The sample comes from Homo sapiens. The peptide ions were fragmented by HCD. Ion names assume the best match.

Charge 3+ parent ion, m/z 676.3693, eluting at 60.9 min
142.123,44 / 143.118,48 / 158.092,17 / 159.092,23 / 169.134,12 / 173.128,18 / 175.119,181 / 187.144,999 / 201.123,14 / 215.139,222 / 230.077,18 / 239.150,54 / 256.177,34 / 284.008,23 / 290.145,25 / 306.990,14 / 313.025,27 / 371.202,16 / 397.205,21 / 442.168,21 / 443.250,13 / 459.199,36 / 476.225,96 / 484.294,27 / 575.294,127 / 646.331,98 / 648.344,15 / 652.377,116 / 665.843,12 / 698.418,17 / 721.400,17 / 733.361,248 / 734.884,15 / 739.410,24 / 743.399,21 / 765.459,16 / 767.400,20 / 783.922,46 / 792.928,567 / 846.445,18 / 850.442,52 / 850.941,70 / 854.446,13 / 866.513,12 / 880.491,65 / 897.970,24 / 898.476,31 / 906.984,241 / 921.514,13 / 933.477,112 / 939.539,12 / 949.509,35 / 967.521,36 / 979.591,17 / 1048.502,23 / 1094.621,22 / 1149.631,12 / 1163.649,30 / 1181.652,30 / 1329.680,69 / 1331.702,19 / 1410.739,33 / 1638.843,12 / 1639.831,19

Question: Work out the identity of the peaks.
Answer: [(158.092, "y1-NH3"), (159.092, "immonium W"), (173.128, "int. SL-CO"), (175.119, "y1"), (187.144, "a2"), (201.123, "int. SL"), (215.139, "b2"), (256.177, "int. VR"), (290.145, "y2"), (371.202, "int. DVR"), (397.205, "int. PALD"), (443.250, "b4"), (459.199, "y3-NH3"), (476.225, "y3"), (575.294, "y4"), (646.331, "y5"), (698.418, "b6"), (733.361, "y6"), (734.884, "y13-NH3(2+)"), (743.399, "y13(2+)"), (783.922, "y14-H2O(2+)"), (792.928, "y14(2+)"), (846.445, "y7"), (850.442, "y15(2+)"), (850.941, "y15(2+)+i"), (866.513, "b8"), (897.970, "y16-H2O(2+)"), (898.476, "y16-NH3(2+)"), (906.984, "y16(2+)"), (933.477, "y8"), (979.591, "b9"), (1048.502, "y9"), (1094.621, "b10"), (1163.649, "b11-H2O"), (1181.652, "b11"), (1329.680, "y12")]

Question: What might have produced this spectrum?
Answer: TILDVRPALDSLSAVWDR - 99%

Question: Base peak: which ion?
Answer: m/z 187.144: a2, the first 2 residues (TI), charge 1+, minus CO.

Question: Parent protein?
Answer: Holocytochrome c-type synthase (HCCS, P53701), residues 241 to 258.

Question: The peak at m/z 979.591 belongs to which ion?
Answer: m/z 979.591: b9, the first 9 residues (TILDVRPAL), charge 1+.

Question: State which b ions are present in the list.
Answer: b2, b4, b6, b8, b9, b10 and b11.